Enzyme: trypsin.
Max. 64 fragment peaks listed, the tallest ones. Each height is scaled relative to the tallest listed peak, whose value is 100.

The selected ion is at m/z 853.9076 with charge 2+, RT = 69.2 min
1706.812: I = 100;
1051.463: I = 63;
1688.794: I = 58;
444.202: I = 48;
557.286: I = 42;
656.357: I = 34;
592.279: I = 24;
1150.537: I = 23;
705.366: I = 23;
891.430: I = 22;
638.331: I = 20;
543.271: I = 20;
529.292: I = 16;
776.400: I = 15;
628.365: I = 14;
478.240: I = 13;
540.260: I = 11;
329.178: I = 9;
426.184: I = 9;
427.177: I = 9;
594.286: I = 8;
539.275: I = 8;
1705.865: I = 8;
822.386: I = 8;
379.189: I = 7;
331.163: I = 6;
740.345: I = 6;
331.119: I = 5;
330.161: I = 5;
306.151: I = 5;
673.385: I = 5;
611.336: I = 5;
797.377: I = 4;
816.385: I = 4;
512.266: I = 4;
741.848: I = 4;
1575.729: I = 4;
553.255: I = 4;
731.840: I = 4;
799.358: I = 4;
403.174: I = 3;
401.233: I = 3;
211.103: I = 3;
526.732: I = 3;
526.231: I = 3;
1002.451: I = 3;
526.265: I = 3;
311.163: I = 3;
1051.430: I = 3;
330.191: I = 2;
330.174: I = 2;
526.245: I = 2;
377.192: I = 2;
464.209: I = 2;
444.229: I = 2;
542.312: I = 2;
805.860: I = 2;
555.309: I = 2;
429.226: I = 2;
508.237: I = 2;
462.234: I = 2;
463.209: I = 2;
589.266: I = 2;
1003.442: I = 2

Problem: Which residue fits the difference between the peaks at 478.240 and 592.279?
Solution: Taking the difference yields 114.039, in agreement with asparagine (N), residue mass 114.043.

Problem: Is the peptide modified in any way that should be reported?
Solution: Yes. Modification(s): carbamidomethylation on C7.

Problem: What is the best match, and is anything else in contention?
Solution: {"LNTDLVC(cam)DAINTAMR": "99%"}

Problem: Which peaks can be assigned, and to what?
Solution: 1706.81 [prec], 1051.46 [y9], 444.20 [b4], 557.29 [b5], 656.36 [b6], 592.28 [y5], 1150.54 [y10], 705.37 [y6], 891.43 [y8], 529.29 [a5], 776.40 [y7], 628.37 [a6], 478.24 [y4], 540.26 [b5-17], 329.18 [b3], 427.18 [b4-17], 539.28 [b5-18], 740.35 [y13^2+], 330.16 [TDL internal], 306.15 [y2], 797.38 [y14^2+], 816.39 [b7], 1575.73 [y14-18], 731.84 [y13-17^2+], 799.36 [b7-17], 211.10 [b2-17], 526.73 [y9^2+ isotope], 526.23 [y9^2+], 1002.45 [b9], 311.16 [b3-18], 377.19 [y3]

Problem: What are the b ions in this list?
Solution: b3, b4, b5, b6, b7 and b9.

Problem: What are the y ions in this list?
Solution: y2, y3, y4, y5, y6, y7, y8, y9, y10, y13 and y14.

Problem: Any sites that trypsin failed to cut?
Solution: None were missed.

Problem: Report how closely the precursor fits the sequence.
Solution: The computed m/z is 853.9136; the error is therefore -7.1 ppm.